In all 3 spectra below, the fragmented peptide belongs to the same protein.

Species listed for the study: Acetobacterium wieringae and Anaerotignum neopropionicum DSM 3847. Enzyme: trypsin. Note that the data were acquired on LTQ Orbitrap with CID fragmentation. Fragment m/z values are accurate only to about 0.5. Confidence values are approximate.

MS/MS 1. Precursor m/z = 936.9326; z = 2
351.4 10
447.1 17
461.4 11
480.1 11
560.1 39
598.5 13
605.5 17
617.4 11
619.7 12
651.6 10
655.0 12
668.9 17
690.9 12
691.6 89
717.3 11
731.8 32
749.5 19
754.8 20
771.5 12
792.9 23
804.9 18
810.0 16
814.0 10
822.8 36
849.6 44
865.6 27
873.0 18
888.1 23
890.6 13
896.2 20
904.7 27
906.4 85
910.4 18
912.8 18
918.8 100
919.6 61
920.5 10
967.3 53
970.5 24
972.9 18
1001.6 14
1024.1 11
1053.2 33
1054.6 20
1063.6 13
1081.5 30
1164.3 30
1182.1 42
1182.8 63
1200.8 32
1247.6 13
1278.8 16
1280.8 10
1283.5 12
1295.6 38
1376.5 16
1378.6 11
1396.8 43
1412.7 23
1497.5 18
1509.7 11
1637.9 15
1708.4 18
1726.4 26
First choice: IDFTTIEM[Oxidation]GGTTEDQAK, firm
Peak labels:
y4: 461.4
b5-18: 560.1
b6 or y6: 691.6
y14^2+: 749.5
y15-18^2+: 814.0
y15^2+: 822.8
y8: 849.6
y9: 906.4
b8: 967.3
y10: 1053.2
b10-18: 1063.6
b10: 1081.5
b12: 1283.5
y12: 1295.6
y13-18: 1378.6
y13: 1396.8
b13: 1412.7
y14: 1497.5
b14-18: 1509.7

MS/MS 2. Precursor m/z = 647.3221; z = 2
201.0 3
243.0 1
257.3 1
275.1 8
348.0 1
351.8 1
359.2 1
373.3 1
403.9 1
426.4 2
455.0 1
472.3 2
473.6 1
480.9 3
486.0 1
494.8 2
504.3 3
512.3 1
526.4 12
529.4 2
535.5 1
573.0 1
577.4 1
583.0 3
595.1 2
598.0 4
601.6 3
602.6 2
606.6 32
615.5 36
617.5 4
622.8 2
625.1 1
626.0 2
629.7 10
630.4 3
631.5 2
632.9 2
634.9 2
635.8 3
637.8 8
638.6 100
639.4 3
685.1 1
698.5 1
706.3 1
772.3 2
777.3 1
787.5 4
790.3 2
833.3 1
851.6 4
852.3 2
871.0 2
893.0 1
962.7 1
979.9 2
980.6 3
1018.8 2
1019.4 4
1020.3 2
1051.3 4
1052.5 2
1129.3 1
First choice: ELAESM[Oxidation]INDKK, firm
Peak labels:
y2: 275.1
y4: 504.3
y9^2+: 526.4
y10^2+: 583.0
y5: 617.5
prec-18^2+: 638.6
y7: 851.6
y8: 980.6
b9: 1019.4
b9 isotope: 1020.3

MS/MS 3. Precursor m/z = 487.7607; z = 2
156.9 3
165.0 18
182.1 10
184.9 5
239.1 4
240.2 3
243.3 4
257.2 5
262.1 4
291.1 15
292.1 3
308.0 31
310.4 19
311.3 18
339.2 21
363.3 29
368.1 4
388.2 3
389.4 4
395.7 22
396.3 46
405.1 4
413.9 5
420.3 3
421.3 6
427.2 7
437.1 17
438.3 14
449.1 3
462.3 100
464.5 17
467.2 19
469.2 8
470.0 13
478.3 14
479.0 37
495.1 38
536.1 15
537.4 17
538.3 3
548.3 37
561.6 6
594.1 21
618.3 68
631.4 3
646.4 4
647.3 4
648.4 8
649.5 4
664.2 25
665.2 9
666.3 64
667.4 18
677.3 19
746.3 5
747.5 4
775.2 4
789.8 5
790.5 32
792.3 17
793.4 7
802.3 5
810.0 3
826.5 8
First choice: EGGIGVVTDK, firm
Peak labels:
y2: 262.1
b4-18: 339.2
y3: 363.3
b5-18: 396.3
y4: 462.3
prec-18^2+: 479.0
y6: 618.3

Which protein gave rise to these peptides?
Membrane lipoprotein TpN38(B) (CLNEO_12610, A0A136WFR7, Anaerotignum neopropionicum).

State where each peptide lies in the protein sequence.
IDFTTIEMGGTTEDQAK (75-91), ELAESMINDKK (227-237), EGGIGVVTDK (319-328).

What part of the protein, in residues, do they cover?
Coverage: 38 of 376 residues, 10%.